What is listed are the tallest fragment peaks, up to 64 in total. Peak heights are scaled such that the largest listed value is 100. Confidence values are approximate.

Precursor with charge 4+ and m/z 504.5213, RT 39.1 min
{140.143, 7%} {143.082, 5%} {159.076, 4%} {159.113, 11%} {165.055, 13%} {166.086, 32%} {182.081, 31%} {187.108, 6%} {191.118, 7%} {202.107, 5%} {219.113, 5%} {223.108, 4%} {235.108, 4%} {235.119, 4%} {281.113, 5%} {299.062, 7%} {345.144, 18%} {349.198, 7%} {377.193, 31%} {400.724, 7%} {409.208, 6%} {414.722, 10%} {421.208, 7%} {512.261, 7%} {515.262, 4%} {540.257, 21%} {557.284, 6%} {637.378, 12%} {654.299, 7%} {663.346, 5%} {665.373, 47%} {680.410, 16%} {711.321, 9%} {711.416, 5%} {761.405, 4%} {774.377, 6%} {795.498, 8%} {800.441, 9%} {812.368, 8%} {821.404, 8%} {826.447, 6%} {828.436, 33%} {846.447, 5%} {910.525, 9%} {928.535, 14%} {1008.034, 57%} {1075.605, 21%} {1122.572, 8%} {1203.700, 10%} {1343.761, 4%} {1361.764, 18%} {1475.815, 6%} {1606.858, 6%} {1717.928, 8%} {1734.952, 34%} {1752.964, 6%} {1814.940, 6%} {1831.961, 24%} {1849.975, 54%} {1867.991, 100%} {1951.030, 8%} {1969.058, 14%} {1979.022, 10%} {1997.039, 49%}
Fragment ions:
m/z 166.09: y1
m/z 281.11: y2
m/z 349.20: a3
m/z 377.19: b3
m/z 409.21: y3
m/z 512.26: a4
m/z 540.26: b4
m/z 654.30: b5
m/z 711.32: b6
m/z 812.37: b7
m/z 910.53: y7-H2O
m/z 928.54: y7
m/z 1008.03: p(2+)
m/z 1075.61: y8
m/z 1203.70: y9
m/z 1343.76: y11-H2O
m/z 1361.76: y11
m/z 1475.82: y12
m/z 1606.86: b13
m/z 1717.93: b14-NH3
m/z 1734.95: b14
m/z 1831.96: b15-H2O
m/z 1849.98: b15
Candidate peptides:
#1 RGYYNGTKFHRIIKDF, probability 99%
PTMs: none; Elemental formula: C94H139N27O23; Monoisotopic mass: 2014.0537 Da; Protein: Peptidyl-prolyl cis-trans isomerase-like 1 (PPIL1, Q9Y3C6); Location: 45-60; Observed mass: 2014.056 Da; Order taken from the database: R1-Y3, H10-I13

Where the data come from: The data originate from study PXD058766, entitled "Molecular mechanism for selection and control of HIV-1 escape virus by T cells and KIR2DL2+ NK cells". The study covers Homo sapiens and Human immunodeficiency virus 1. Recorded for this sample: strain: CD4.221-C*12:02; material: B lymphoblastoid cells; treatment: HIV-1 NL4-3 PolV472A infection; genotype: virus Pol V472A mutant; time: 3 days post infection; extract: HLA class I peptides (W6/32 immunoprecipitation); fraction: odd fraction pool. Undigested sample; no protease applied. Mass spectrometer used: Q Exactive HF.